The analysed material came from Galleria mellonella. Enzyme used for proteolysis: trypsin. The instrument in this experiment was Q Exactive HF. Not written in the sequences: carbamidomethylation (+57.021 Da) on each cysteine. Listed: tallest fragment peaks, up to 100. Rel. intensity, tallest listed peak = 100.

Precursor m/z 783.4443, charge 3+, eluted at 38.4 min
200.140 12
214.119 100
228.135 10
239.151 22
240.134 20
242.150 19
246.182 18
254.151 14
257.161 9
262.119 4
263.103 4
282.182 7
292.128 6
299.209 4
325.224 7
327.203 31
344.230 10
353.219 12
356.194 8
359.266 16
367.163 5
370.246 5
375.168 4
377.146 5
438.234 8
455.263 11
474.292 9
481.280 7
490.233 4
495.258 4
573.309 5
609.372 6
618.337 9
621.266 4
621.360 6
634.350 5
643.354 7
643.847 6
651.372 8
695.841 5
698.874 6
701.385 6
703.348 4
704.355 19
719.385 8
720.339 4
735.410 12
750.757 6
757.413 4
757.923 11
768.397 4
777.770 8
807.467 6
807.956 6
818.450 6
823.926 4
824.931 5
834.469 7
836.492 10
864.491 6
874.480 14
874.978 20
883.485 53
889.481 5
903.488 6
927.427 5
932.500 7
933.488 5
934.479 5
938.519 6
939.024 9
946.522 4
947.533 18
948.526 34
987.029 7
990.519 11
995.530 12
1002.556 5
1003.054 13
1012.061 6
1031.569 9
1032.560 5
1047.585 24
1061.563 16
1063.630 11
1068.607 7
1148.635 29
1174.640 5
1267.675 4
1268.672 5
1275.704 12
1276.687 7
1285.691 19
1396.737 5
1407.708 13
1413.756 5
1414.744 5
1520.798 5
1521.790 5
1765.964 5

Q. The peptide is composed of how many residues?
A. 21 residues.

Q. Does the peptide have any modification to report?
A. No modifications to list.

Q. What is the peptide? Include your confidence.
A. VNIQKPGVVQHTVNVNFDLVK
Confidence: 0.99

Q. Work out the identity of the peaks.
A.
- y2+, 246.182
- y3+, 359.266
- y4+, 474.292
- y5+, 621.360
- y6+, 735.410
- y7+, 834.469
- y8+, 948.526
- y9+, 1047.585
- y10+, 1148.635
- y11+, 1285.691
- y11++, 643.354
- y12+, 1413.756
- y16+, 1765.964
- y16++, 883.485
- y17++, 947.533
- b2+, 214.119
- b3+, 327.203
- b4+, 455.263
- b8+, 836.492
- b10+, 1063.630
- b12++, 651.372
- b14++, 757.923
- b15++, 807.467
- b16++, 864.491
- b18++, 995.530
- y11-H2O+, 1267.675
- y11-NH3+, 1268.672
- y11-H2O++, 634.350
- y12-NH3+, 1396.737
- y16-H2O++, 874.480
- y16-NH3++, 874.978
- y17-H2O++, 938.519
- y17-NH3++, 939.024
- y18-H2O++, 1002.556
- y18-NH3++, 1003.054
- b4-NH3+, 438.234
- a3+, 299.209
- p-NH3+++, 777.770
- internal NI-CO, 200.140
- internal NI, 228.135
- internal IQ, 242.150
- internal PGV, 254.151
- internal QK, 257.161
- internal NF, 262.119
- internal FD, 263.103
- internal PGVV, 353.219
- internal NIQ, 356.194
- internal IQK, 370.246
- internal NFD, 377.146
- internal PGVVQ, 481.280
- internal NFDL, 490.233
- internal PGVVQH, 618.337

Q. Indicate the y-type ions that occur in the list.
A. y2, y3, y4, y5, y6, y7, y8, y9, y10, y11, y12, y16 and y17.

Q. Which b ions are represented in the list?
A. b2, b3, b4, b8, b10, b12, b14, b15, b16 and b18.

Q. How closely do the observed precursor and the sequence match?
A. Theoretical m/z 783.4410; mass error +4.2 ppm.

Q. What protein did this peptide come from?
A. Apolipophorin (Q68YP1), residues 285 to 305; number of other genes with the same peptide: 1.